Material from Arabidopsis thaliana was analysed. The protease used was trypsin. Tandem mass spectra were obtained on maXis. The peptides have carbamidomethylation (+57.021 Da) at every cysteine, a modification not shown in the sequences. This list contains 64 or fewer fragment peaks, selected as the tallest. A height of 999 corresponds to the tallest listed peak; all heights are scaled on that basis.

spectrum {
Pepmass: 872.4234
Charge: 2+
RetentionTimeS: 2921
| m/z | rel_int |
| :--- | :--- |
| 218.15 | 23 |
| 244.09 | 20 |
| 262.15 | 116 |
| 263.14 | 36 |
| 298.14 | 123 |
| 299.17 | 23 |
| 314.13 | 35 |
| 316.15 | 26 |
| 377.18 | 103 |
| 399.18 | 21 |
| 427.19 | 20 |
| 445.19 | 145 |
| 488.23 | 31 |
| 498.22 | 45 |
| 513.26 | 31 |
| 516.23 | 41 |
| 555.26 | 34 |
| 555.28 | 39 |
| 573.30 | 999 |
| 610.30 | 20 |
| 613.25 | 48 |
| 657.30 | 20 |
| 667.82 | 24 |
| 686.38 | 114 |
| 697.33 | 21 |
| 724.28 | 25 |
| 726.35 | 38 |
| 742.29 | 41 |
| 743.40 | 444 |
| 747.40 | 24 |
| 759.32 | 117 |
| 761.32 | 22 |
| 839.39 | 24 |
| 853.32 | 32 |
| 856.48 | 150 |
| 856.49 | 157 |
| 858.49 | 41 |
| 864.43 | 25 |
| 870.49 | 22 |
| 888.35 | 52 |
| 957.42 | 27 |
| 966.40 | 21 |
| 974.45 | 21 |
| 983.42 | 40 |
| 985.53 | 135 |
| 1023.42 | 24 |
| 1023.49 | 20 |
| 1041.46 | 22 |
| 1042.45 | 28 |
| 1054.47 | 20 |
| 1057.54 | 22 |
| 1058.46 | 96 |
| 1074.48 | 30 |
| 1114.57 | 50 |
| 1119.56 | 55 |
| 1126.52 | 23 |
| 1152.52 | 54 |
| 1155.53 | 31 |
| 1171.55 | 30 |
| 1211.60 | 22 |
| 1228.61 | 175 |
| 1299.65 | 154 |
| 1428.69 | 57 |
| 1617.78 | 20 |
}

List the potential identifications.
DTVEANEELGLPVDSR
Conf.: high

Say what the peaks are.
262.15 y2 | 377.18 y3 | 573.30 y5 | 686.38 y6 | 743.40 y7 | 856.49 y8 | 985.53 y9 | 1114.57 y10 | 1228.61 y11 | 1299.65 y12 | 1428.69 y13 | 316.15 b3 | 445.19 b4 | 516.23 b5 | 759.32 b7 | 888.35 b8 | 1058.46 b10 | 1171.55 b11 | 555.28 y5-H2O | 1211.60 y11-NH3 | 298.14 b3-H2O | 498.22 b5-H2O | 613.25 b6-NH3 | 742.29 b7-NH3 | 983.42 b9-H2O | 488.23 a5 | 244.09 internal-NE

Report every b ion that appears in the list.
b3, b4, b5, b7, b8, b10 and b11.

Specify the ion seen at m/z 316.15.
m/z 316.15 = b3; the first 3 residues (DTV), charge 1+.